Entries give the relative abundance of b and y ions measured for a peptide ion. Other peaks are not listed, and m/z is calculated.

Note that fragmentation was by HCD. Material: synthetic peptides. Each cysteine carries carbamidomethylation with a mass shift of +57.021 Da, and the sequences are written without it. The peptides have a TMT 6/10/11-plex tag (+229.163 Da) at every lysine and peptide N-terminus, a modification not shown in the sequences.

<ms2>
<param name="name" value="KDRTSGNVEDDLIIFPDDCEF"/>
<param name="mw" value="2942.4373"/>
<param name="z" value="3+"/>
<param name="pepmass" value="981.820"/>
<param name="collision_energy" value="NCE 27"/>
<Mz>166.086 295.129 351.731 455.159 570.186 609.354 658.888 702.455 723.409 780.923 782.266 838.436 894.978 929.335 951.520 1008.062 1042.419 1081.597 1187.636 1245.150 1325.165</Mz>
<rel>1 1 2 4 1 1 2 3 4 17 72 34 40 43 88 100 4 57 2 3 1</rel>
<annotation>"y1+" "y2+" "b2++" "y3+" "y4+" "b7++" "b8++" "b2+" "b9++" "b10++" "y6+" "b11++" "b12++" "y7+" "b13++" "b14++" "y8+" "b15++" "b17++" "b18++" "b19++"</annotation>
</ms2>

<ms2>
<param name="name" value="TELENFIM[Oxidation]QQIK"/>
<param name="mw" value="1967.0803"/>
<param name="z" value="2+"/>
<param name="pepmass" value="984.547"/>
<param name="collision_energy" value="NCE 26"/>
<Mz>331.218 376.276 460.260 489.360 573.345 617.418 702.387 745.477 816.430 892.512 963.498 1005.596 1076.583 1152.665 1223.618 1266.708 1351.677 1395.750 1479.735 1508.834 1592.819</Mz>
<rel>18 100 41 33 28 24 49 23 24 29 36 18 44 11 13 20 7 11 12 10 20</rel>
<annotation>"b1+" "y1+" "b2+" "y2+" "b3+" "y3+" "b4+" "y4+" "b5+" "y5+" "b6+" "y6+" "b7+" "y7+" "b8+" "y8+" "b9+" "y9+" "b10+" "y10+" "b11+"</annotation>
</ms2>

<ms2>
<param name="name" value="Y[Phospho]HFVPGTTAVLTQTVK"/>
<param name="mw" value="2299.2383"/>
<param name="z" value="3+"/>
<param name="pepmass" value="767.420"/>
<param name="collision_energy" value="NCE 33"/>
<Mz>376.276 379.167 428.701 473.200 475.344 505.739 556.262 576.392 606.786 610.259 642.305 691.839 704.450 748.381 757.327 805.498 856.396 918.582 1017.651 1382.671</Mz>
<rel>59 5 6 3 31 5 3 49 4 7 16 19 29 4 22 53 100 26 8 3</rel>
<annotation>"y1+" "b3++" "b4++" "b1+" "y2+" "b6++" "b7++" "y3+" "b8++" "b2+" "b9++" "b10++" "y4+" "b11++" "b3+" "y5+" "b4+" "y6+" "y7+" "b10+"</annotation>
</ms2>

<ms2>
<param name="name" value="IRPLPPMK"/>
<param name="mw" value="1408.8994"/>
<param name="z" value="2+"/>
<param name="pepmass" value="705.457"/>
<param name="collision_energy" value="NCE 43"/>
<Mz>343.254 351.215 355.250 376.276 403.776 452.303 499.355 507.316 534.333 596.408 604.369 701.422 709.492 814.506 911.559 1034.638 1067.660</Mz>
<rel>35 5 2 48 6 3 34 7 4 5 42 100 10 4 9 3 1</rel>
<annotation>"b1+" "y4++" "b4++" "y1+" "b5++" "b6++" "b2+" "y2+" "y7++" "b3+" "y3+" "y4+" "b4+" "y5+" "y6+" "b7+" "y7+"</annotation>
</ms2>

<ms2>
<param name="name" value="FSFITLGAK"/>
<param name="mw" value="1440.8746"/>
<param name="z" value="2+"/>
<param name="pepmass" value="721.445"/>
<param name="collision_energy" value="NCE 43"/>
<Mz>376.276 377.239 447.313 464.271 504.334 611.339 617.418 718.466 724.423 825.471 831.550 938.555 978.619 995.576 1065.651 1066.613</Mz>
<rel>80 80 33 100 94 99 44 54 42 35 19 9 6 13 9 9</rel>
<annotation>"y1+" "b1+" "y2+" "b2+" "y3+" "b3+" "y4+" "y5+" "b4+" "b5+" "y6+" "b6+" "y7+" "b7+" "y8+" "b8+"</annotation>
</ms2>

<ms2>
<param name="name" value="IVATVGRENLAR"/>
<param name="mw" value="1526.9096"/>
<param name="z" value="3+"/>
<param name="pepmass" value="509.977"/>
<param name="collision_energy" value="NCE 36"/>
<Mz>175.119 246.156 343.254 442.323 463.803 473.283 508.286 513.360 543.804 585.346 593.339 602.326 614.407 641.888 677.406 713.476</Mz>
<rel>100 48 22 17 9 13 4 30 9 39 30 17 43 26 35 9</rel>
<annotation>"y1+" "y2+" "b1+" "b2+" "b7++" "y4+" "y9++" "b3+" "y10++" "b9++" "y11++" "y5+" "b4+" "b10++" "b11++" "b5+"</annotation>
</ms2>

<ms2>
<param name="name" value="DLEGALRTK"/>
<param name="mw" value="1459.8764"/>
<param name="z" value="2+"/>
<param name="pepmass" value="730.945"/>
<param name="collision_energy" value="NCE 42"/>
<Mz>345.197 373.758 376.276 437.787 458.281 477.323 492.787 502.309 543.311 558.851 587.324 633.424 644.345 715.382 746.509 817.546 828.466 874.567 984.568 1003.610 1116.694</Mz>
<rel>100 2 61 24 27 39 6 6 3 45 31 5 22 33 4 4 17 26 3 11 36</rel>
<annotation>"b1+" "y4++" "y1+" "y6++" "b2+" "y2+" "b7++" "y7++" "b8++" "y8++" "b3+" "y3+" "b4+" "b5+" "y4+" "y5+" "b6+" "y6+" "b7+" "y7+" "y8+"</annotation>
</ms2>